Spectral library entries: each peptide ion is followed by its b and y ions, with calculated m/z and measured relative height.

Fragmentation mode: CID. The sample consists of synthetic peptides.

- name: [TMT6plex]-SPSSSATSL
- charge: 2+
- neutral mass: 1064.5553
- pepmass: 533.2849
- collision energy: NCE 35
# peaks
{219.1339, 10} y2 | {317.2022, 2} b1 | {320.1816, 5} y3 | {391.2187, 1} y4 | {414.2550, 1} b2 |
{478.2508, 2} y5 | {501.2870, 100} b3 | {588.3190, 1} b4 | {675.3511, 13} b5 | {746.3882, 9} b6 |
{749.3676, 2} y8 | {847.4359, 21} b7
$$$$

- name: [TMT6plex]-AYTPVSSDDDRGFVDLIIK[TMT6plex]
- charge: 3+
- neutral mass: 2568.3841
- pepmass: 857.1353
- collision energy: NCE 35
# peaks
{301.2073, 9} b1 | {301.7256, 2} y3^2+ | {358.2676, 1} y4^2+ | {376.2757, 23} y1 | {464.2707, 12} b2 |
{465.3153, 3} y6^2+ | {489.3598, 20} y2 | {538.8495, 1} y7^2+ | {565.3184, 18} b3 | {567.3602, 3} y8^2+ |
{602.4438, 11} y3 | {645.4108, 57} y9^2+ | {662.3711, 1} b4 | {702.9243, 100} y10^2+ | {715.5280, 67} y4 |
{718.8464, 7} b11^2+ | {747.3571, 2} b12^2+ | {760.4377, 38} y11^2+ | {761.4395, 18} b5 | {817.9512, 4} y12^2+ |
{830.5549, 12} y5 | {848.4716, 13} b6 | {870.4255, 2} b14^2+ | {904.9832, 5} y14^2+ | {927.9390, 99} b15^2+ |
{929.6233, 6} y6 | {935.5035, 1} b7 | {954.5174, 3} y15^2+ | {984.4810, 11} b16^2+ | {1003.0438, 33} y16^2+ |
{1041.0231, 18} b17^2+ | {1050.5305, 16} b8 | {1053.5676, 12} y17^2+ | {1076.6917, 3} y7 | {1097.5651, 15} b18^2+ |
{1133.7131, 9} y8 | {1135.0994, 21} y18^2+ | {1165.5575, 31} b9 | {1280.5844, 11} b10 | {1289.8143, 2} y9 |
{1404.8412, 1} y10
$$$$

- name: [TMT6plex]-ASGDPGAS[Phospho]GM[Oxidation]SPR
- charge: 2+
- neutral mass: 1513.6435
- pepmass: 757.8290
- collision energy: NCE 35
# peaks
{272.1717, 3} y2 | {301.2073, 1} b1 | {359.2037, 2} y3 | {388.2393, 2} b2 | {401.1517, 1} y7^2+ |
{429.6624, 1} y8^2+ | {445.2608, 2} b3 | {560.2878, 100} b4 | {563.2606, 9} y5 | {564.2130, 3} y11^2+ |
{657.3405, 3} b5 | {714.3620, 18} b6 | {730.2590, 7} y6 | {858.3176, 13} y8 | {955.3703, 56} y9 |
{1156.4543, 2} b10 | {1243.4863, 2} b11 | {1340.5391, 1} b12
$$$$

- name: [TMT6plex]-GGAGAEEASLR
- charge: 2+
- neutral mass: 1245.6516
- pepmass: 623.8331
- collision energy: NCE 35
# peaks
{175.1190, 1} y1 | {287.1917, 6} b1 | {288.2030, 5} y2 | {344.2131, 8} b2 | {375.2350, 4} y3 |
{415.2502, 15} b3 | {416.7116, 2} y8^2+ | {446.2722, 100} y4 | {472.2717, 15} b4 | {543.3088, 31} b5 |
{575.3148, 57} y5 | {672.3514, 78} b6 | {704.3574, 4} y6 | {775.3945, 5} y7 | {801.3940, 100} b7 |
{832.4159, 23} y8 | {872.4312, 30} b8 | {903.4531, 8} y9 | {959.4631, 35} b9 | {960.4745, 22} y10 |
{1072.5472, 20} b10
$$$$

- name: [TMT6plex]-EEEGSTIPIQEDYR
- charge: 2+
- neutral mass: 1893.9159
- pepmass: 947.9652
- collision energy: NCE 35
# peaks
{338.1823, 63} y2 | {359.2128, 8} b1 | {453.2092, 6} y3 | {460.7273, 5} y7^2+ | {488.2554, 16} b2 |
{582.2518, 3} y4 | {617.2980, 27} b3 | {674.3195, 7} b4 | {710.3104, 8} y5 | {761.3515, 14} b5 |
{823.3945, 3} y6 | {862.3992, 37} b6 | {920.4472, 100} y7 | {975.4832, 67} b7 | {1033.5312, 12} y8 |
{1072.5360, 3} b8 | {1134.5790, 11} y9 | {1185.6200, 11} b9 | {1221.6110, 8} y10 | {1278.6324, 34} y11 |
{1313.6786, 7} b10 | {1407.6750, 15} y12 | {1442.7212, 9} b11 | {1536.7177, 11} y13 | {1557.7482, 89} b12 |
{1720.8115, 8} b13
$$$$

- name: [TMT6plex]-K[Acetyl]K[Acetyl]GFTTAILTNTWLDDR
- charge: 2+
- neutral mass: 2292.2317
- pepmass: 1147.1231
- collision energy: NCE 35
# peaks
{400.2757, 52} b1 | {405.1729, 5} y3 | {510.7409, 2} y8^2+ | {518.2569, 10} y4 | {567.2829, 2} y9^2+ |
{570.3813, 71} b2 | {580.8475, 8} b8^2+ | {623.8250, 2} y10^2+ | {627.4027, 32} b3 | {637.3895, 3} b9^2+ |
{659.3435, 7} y11^2+ | {687.9133, 11} b10^2+ | {704.3362, 23} y5 | {760.3912, 5} y13^2+ | {774.4711, 55} b4 |
{795.4587, 6} b12^2+ | {805.3839, 29} y6 | {833.9254, 4} y14^2+ | {862.4361, 11} y15^2+ | {875.5188, 47} b5 |
{888.4983, 12} b13^2+ | {919.4268, 45} y7 | {945.0403, 8} b14^2+ | {947.4889, 8} y16^2+ | {976.5665, 59} b6 |
{1002.5538, 15} b15^2+ | {1020.4745, 73} y8 | {1047.6036, 100} b7 | {1060.0673, 10} b16^2+ | {1133.5586, 55} y9 |
{1160.6876, 78} b8 | {1246.6426, 58} y10 | {1273.7717, 80} b9 | {1317.6797, 33} y11 | {1374.8195, 34} b10 |
{1418.7274, 43} y12 | {1488.8623, 24} b11 | {1519.7751, 48} y13 | {1589.9100, 16} b12 | {1666.8435, 13} y14 |
{1723.8650, 48} y15 | {1775.9894, 6} b13 | {1889.0734, 5} b14 | {1893.9705, 42} y16
$$$$

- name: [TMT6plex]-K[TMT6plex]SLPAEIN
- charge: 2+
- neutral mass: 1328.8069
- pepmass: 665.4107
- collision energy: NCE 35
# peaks
{442.8021, 2} b4^2+ | {478.3207, 10} b5^2+ | {543.2773, 100} y5 | {587.4281, 4} b1 | {599.3840, 42} b7^2+ |
{674.4601, 3} b2 | {787.5442, 14} b3 | {955.6341, 2} b5 | {1084.6766, 6} b6
$$$$

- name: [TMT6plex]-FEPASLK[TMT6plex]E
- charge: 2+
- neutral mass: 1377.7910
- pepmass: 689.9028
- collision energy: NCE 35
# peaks
{377.2386, 19} b1 | {388.7394, 4} y5^2+ | {501.7871, 52} y7^2+ | {505.3183, 14} y2 | {506.2812, 67} b2 |
{603.3340, 13} b3 | {616.3762, 44} b7^2+ | {618.4024, 12} y3 | {674.3711, 11} b4 | {705.4344, 10} y4 |
{761.4031, 6} b5 | {776.4716, 5} y5 | {873.5243, 100} y6 | {874.4872, 37} b6 | {1002.5669, 18} y7
$$$$

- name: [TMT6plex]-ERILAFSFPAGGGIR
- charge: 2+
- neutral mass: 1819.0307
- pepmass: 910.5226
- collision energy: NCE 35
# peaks
{345.2245, 2} y3 | {359.2128, 10} b1 | {402.2459, 3} y4 | {459.2674, 5} y5 | {504.7667, 5} y10^2+ |
{515.3139, 14} b2 | {523.8134, 2} b7^2+ | {530.3045, 3} y6 | {540.2853, 1} y11^2+ | {596.8273, 2} y12^2+ |
{597.3477, 5} b8^2+ | {627.3573, 13} y7 | {628.3979, 8} b3 | {645.8740, 11} b9^2+ | {653.3693, 3} y13^2+ |
{681.3926, 11} b10^2+ | {709.9033, 8} b11^2+ | {731.4199, 100} y14^2+ | {738.4141, 8} b12^2+ | {741.4821, 11} b4 |
{766.9248, 41} b13^2+ | {774.4257, 12} y8 | {812.5192, 9} b5 | {823.4668, 21} b14^2+ | {861.4577, 28} y9 |
{959.5876, 7} b6 | {1008.5261, 25} y10 | {1046.6196, 4} b7 | {1079.5632, 23} y11 | {1192.6473, 25} y12 |
{1193.6880, 31} b8 | {1290.7407, 2} b9 | {1305.7313, 38} y13 | {1361.7778, 10} b10 | {1418.7993, 9} b11 |
{1461.8325, 5} y14 | {1475.8208, 2} b12 | {1532.8423, 10} b13 | {1645.9264, 27} b14
$$$$

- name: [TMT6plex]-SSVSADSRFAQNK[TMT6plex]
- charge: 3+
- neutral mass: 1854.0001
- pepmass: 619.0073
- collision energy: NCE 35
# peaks
{376.2757, 3} y1 | {404.2343, 1} b2 | {490.3187, 3} y2 | {503.3027, 2} b3 | {510.2696, 3} b8^2+ |
{540.3116, 100} y7^2+ | {583.8038, 4} b9^2+ | {590.3347, 2} b4 | {597.8251, 4} y8^2+ | {661.3718, 1} b5 |
{676.8596, 2} y10^2+ | {689.4144, 2} y4 | {726.3939, 1} y11^2+ | {740.3731, 2} b12^2+ | {769.9099, 3} y12^2+ |
{776.3987, 51} b6 | {836.4828, 3} y5
$$$$

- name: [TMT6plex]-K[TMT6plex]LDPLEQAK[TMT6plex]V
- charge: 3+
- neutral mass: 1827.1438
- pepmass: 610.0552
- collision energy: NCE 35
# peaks
{294.2177, 2} b1^2+ | {350.7597, 2} b2^2+ | {408.2732, 100} b3^2+ | {456.7996, 1} b4^2+ | {475.3441, 3} y2 |
{507.3133, 2} y7^2+ | {513.3416, 3} b5^2+ | {546.3813, 4} y3 | {577.8629, 6} b6^2+ | {587.4281, 3} b1 |
{641.8922, 5} b7^2+ | {674.4398, 4} y4 | {677.4108, 3} b8^2+ | {803.4824, 3} y5 | {815.5391, 3} b3 |
{1013.6193, 35} y7
$$$$

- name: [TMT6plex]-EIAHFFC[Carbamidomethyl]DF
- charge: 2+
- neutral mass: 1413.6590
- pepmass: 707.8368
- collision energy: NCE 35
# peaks
{340.7001, 9} b4^2+ | {359.2128, 4} b1 | {414.2343, 16} b5^2+ | {441.1439, 12} y3 | {472.2969, 5} b2 |
{487.7685, 19} b6^2+ | {528.7340, 2} y8^2+ | {543.3340, 16} b3 | {567.7838, 28} b7^2+ | {588.2123, 10} y4 |
{625.2973, 100} b8^2+ | {680.3929, 42} b4 | {735.2807, 6} y5 | {827.4613, 26} b5 | {872.3396, 6} y6 |
{943.3767, 4} y7 | {974.5297, 23} b6 | {1056.4608, 2} y8
$$$$